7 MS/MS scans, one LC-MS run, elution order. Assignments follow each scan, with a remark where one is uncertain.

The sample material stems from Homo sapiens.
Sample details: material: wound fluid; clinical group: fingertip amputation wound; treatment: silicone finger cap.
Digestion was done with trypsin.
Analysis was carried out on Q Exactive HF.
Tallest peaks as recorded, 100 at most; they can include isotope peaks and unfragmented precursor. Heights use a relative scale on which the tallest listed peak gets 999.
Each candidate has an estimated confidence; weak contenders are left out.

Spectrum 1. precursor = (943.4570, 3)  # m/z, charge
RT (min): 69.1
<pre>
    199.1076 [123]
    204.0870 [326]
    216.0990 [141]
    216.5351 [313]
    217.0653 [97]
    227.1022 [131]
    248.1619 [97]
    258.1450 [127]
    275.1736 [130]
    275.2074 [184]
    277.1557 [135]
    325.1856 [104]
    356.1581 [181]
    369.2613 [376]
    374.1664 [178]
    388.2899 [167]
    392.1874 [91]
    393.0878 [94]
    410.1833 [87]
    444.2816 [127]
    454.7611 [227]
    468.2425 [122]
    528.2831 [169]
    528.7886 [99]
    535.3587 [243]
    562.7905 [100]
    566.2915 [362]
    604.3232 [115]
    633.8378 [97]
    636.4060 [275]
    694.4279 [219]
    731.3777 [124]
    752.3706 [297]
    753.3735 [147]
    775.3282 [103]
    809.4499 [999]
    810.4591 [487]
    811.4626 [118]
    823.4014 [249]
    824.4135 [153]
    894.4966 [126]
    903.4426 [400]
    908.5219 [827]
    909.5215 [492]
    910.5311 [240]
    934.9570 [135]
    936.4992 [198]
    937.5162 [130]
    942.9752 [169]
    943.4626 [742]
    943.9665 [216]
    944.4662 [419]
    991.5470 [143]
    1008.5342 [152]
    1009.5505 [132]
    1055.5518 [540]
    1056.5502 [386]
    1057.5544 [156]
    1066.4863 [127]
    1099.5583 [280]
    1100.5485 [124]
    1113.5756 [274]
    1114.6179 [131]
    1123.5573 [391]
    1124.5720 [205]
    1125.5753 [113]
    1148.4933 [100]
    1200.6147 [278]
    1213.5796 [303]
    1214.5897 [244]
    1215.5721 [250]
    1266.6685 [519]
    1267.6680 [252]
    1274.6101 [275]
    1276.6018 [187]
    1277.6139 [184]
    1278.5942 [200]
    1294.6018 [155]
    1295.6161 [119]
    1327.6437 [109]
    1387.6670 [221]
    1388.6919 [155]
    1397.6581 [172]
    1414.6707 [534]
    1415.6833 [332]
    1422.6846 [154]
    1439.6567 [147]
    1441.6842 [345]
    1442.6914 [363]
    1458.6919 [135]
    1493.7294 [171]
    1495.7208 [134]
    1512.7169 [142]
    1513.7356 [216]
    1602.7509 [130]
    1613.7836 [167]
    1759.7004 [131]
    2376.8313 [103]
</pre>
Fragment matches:
216.0990 b(2)
903.4426 b(16)^2+
936.4992 y(17)^2+
1066.4863 b(19)-H2O^2+
1099.5583 y(20)^2+
1123.5573 y(10)
1213.5796 y(22)^2+
1327.6437 b(11)-NH3
1414.6707 b(12)-NH3
1415.6833 b(12)-NH3 isotope
Peptide call: SQWNNDNPLFKSATTTVMNPKFAES with an M+1 precursor (40%)

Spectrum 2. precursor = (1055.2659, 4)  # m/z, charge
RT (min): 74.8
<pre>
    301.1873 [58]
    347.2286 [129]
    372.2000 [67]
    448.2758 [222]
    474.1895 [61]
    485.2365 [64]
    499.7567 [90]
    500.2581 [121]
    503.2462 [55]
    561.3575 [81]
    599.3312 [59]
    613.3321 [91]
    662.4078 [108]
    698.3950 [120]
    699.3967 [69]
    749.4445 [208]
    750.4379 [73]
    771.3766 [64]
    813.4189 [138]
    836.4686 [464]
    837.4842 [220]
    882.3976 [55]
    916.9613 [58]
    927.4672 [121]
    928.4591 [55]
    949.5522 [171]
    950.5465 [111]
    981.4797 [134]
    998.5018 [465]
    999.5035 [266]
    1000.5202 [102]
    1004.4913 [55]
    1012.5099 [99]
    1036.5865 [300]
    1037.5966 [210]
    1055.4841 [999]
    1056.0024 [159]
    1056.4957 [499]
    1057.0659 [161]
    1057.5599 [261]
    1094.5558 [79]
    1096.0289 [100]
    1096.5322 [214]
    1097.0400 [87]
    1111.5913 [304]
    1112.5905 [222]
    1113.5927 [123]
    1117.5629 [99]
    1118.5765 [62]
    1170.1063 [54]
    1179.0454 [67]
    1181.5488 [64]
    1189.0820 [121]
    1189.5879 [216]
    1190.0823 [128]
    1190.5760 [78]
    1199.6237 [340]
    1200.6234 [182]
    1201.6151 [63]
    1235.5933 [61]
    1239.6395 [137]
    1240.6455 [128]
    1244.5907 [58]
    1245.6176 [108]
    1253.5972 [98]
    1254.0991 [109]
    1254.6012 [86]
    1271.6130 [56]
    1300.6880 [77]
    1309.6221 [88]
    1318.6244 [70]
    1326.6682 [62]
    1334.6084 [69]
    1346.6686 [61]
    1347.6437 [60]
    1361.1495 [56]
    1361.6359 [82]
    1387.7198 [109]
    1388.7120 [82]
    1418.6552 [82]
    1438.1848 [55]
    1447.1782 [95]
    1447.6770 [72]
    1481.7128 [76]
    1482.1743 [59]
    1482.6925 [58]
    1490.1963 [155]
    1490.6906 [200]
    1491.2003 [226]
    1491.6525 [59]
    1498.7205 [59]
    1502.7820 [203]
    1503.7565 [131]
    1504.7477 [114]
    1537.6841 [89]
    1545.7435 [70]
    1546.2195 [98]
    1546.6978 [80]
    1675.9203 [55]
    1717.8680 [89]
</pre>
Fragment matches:
347.2286 y(3)
372.2000 internal WK(+57.02)
448.2758 y(4)
499.7567 b(8)^2+
500.2581 internal QWK(+57.02)
561.3575 y(5)
599.3312 b(4)
662.4078 y(6)
698.3950 b(5)
699.3967 b(5) isotope
749.4445 y(7)
813.4189 b(6)
836.4686 y(8)
916.9613 y(17)^2+
927.4672 b(7)
949.5522 y(9)
981.4797 b(8)-NH3
998.5018 b(8)
999.5035 b(8) isotope
1036.5865 y(10)
1037.5966 y(10) isotope
1094.5558 b(9)-NH3
1096.0289 y(20)^2+
1096.5322 y(20)^2+ isotope
1097.0400 y(20)^2+ 2nd isotope
1111.5913 b(9)
1112.5905 b(9) isotope
1113.5927 b(9) 2nd isotope
1189.0820 y(22)^2+
1189.5879 y(22)^2+ isotope
1190.0823 y(22)^2+ 2nd isotope
1190.5760 y(22)^2+ 3rd isotope
1239.6395 b(10)
1240.6455 b(10) isotope
1244.5907 y(23)-H2O^2+
1253.5972 y(23)^2+
1254.0991 y(23)^2+ isotope
1254.6012 y(23)^2+ 2nd isotope
1300.6880 y(12)
1326.6682 b(11)
1361.1495 y(25)^2+
1387.7198 y(13)
1388.7120 y(13) isotope
1438.1848 y(27)-NH3^2+
1490.1963 y(28)^2+
1490.6906 y(28)^2+ isotope
1491.2003 y(28)^2+ 2nd isotope
1502.7820 y(14)
1717.8680 y(16)
Peptide call: VQWK(+57.02)VDNALQSGNSQESVTEQDSKDSTYSLSSTLTLSK (65%) / (+57.02)-VQWKVDNALQSGNSQESVTEQDSKDSTYSLSSTLTLSK (5%)
The fragments leave the site open.

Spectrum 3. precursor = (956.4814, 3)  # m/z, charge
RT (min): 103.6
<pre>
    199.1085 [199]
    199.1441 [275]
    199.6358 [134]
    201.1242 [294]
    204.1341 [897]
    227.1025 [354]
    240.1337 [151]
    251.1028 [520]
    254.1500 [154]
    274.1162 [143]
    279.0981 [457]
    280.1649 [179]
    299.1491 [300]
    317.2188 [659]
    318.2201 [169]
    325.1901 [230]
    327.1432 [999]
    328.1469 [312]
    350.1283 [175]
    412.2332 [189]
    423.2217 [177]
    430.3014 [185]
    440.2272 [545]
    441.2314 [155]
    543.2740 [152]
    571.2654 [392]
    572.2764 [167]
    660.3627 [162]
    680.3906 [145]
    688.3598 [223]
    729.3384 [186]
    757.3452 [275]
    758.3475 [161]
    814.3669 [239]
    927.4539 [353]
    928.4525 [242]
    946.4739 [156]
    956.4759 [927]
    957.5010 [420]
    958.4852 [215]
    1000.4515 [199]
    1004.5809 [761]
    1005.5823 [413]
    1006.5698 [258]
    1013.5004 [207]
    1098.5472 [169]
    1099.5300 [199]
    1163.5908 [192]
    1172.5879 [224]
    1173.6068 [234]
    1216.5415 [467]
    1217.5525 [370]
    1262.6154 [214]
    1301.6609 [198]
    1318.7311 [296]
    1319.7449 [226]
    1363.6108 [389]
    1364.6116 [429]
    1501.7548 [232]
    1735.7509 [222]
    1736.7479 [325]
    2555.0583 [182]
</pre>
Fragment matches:
201.1242 internal LS
204.1341 y(2)
251.1028 internal SY
299.1491 a(2)
317.2188 y(3)
318.2201 y(3) isotope
327.1432 b(2)
328.1469 b(2) isotope
412.2332 a(3)
430.3014 y(4)
440.2272 b(3)
441.2314 b(3) isotope
543.2740 a(4)
571.2654 b(4)
680.3906 y(6)
688.3598 internal PNLSYI
757.3452 b(5)
758.3475 b(5) isotope
814.3669 b(6)
927.4539 b(7)
928.4525 b(7) isotope
956.4759 parent^3+
1004.5809 y(9)
1005.5823 y(9) isotope
1216.5415 b(10)
1217.5525 b(10) isotope
1318.7311 y(12)
1319.7449 y(12) isotope
1363.6108 b(11)
1364.6116 b(11) isotope
1735.7509 b(14)
1736.7479 b(14) isotope
Peptide call: (+26.02)-HYLMWGLSSDFWGEKPNLSYIIGK (75%)

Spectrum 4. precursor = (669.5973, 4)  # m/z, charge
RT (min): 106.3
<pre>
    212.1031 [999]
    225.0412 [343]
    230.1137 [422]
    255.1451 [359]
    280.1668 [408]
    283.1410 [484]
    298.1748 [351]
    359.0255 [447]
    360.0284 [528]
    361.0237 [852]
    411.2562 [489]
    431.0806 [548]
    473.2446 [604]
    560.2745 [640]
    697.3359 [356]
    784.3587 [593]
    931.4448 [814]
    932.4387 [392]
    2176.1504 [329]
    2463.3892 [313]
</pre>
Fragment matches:
212.1031 b(3)-H2O
230.1137 b(3)
280.1668 internal PSI-H2O
283.1410 b(4)-H2O
298.1748 internal PSI
411.2562 internal PSIL
473.2446 y(4)
560.2745 y(5)
697.3359 y(6)
784.3587 y(7)
931.4448 y(8)
Peptide call: AASAPSILIHFINM(+15.99)FLFSHSPSNR with an M+2 precursor (80%) / AASAPSILIH(+15.99)FINMFLFSHSPSNR with an M+2 precursor (5%)
The fragments leave the site open.

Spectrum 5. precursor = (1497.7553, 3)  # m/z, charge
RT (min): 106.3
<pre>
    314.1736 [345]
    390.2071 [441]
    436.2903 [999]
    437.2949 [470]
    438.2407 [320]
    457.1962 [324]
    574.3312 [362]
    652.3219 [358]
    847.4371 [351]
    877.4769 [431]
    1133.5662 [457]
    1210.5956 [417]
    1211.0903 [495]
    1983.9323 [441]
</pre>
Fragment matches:
314.1736 b(3)
390.2071 y(3)
436.2903 internal PPIK
437.2949 internal PPIK isotope
574.3312 y(5)
652.3219 b(6)-NH3
847.4371 y(7)
1133.5662 y(10)
1983.9323 y(17)
Peptide call: VDVLNQVDWNAWLYSPGLPPIKPNYDM(+15.99)TLTNAC(+57.02)IALSQR with an M+2 precursor (40%) / VDVLNQVDWNAWLYSPGLPPIKPN(+0.98)YDM(+15.99)TLTNAC(+57.02)IALSQR with an M+1 precursor (10%)
Deamidation and a 13C precursor both add about 1 Da.

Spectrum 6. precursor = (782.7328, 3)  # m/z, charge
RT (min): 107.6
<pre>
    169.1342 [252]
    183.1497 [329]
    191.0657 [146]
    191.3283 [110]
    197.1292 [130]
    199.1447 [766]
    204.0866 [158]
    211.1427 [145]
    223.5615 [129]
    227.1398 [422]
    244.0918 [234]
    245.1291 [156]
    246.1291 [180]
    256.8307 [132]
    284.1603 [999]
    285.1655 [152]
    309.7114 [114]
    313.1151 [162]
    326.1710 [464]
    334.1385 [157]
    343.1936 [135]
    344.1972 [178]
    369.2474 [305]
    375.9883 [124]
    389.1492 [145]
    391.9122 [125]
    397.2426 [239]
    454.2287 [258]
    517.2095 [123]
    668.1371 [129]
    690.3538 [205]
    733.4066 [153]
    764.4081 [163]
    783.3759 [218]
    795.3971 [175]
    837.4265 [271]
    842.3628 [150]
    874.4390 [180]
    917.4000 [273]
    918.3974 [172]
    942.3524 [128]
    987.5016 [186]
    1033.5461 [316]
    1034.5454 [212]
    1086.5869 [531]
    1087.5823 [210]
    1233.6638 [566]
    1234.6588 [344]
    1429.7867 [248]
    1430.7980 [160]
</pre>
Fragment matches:
169.1342 internal PV-CO
183.1497 internal LP-CO
191.0657 y(2)
197.1292 internal PV
199.1447 a(2)
211.1427 internal LP
227.1398 b(2)
244.0918 internal EN
245.1291 internal FP
284.1603 b(3)
285.1655 b(3) isotope
326.1710 internal PID
344.1972 internal VFP
369.2474 a(4)
389.1492 internal C(+57.02)ID
397.2426 b(4)
454.2287 internal LPEN
517.2095 internal IDQC(+57.02)
690.3538 internal PENHIV
874.4390 b(8)
917.4000 y(8)
918.3974 y(8) isotope
1086.5869 b(10)
1087.5823 b(10) isotope
1233.6638 b(11)
1234.6588 b(11) isotope
1429.7867 b(13)
1430.7980 b(13) isotope
Peptide call: (+26.02)-SLGLPENHIVFPVPIDQC(+57.02)IDG (40%)

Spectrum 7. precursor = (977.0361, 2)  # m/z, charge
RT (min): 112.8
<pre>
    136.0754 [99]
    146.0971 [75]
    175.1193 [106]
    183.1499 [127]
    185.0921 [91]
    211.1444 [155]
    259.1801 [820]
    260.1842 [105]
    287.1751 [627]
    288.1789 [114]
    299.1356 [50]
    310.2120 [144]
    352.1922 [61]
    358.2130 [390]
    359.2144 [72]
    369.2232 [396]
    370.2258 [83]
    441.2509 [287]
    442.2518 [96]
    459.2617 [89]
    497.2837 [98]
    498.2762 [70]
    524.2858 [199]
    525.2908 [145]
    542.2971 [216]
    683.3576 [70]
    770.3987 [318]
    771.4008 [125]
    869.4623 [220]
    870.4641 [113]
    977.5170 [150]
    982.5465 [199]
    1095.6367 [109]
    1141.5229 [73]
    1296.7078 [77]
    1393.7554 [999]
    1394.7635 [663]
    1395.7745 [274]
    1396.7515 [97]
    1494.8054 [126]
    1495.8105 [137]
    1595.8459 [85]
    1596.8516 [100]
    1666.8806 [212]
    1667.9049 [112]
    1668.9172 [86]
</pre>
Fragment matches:
146.0971 a(1)
175.1193 y(1)
259.1801 a(2)
260.1842 a(2) isotope
287.1751 b(2)
288.1789 b(2) isotope
299.1356 internal PNS
352.1922 y(3)-NH3
358.2130 b(3)
359.2144 b(3) isotope
369.2232 y(3)
370.2258 y(3) isotope
441.2509 b(4)-H2O
442.2518 b(4)-H2O isotope
459.2617 b(4)
497.2837 y(4)
542.2971 b(5)-H2O
683.3576 y(5)
770.3987 y(6)
771.4008 y(6) isotope
869.4623 y(7)
870.4641 y(7) isotope
982.5465 y(8)
1095.6367 y(9)
1296.7078 y(11)
1393.7554 y(12)
1394.7635 y(12) isotope
1395.7745 y(12) 2nd isotope
1494.8054 y(13)
1495.8105 y(13) isotope
1595.8459 y(14)
1596.8516 y(14) isotope
1666.8806 y(15)
Peptide call: (+26.02)-FLATTPNSLLVSWQPPR (85%)
Modified residues: an acetaldehyde adduct on the N-terminus
Error: +2.9 ppm
Matched intensity: 83%
Order taken from the database: F1-L2, N7-S8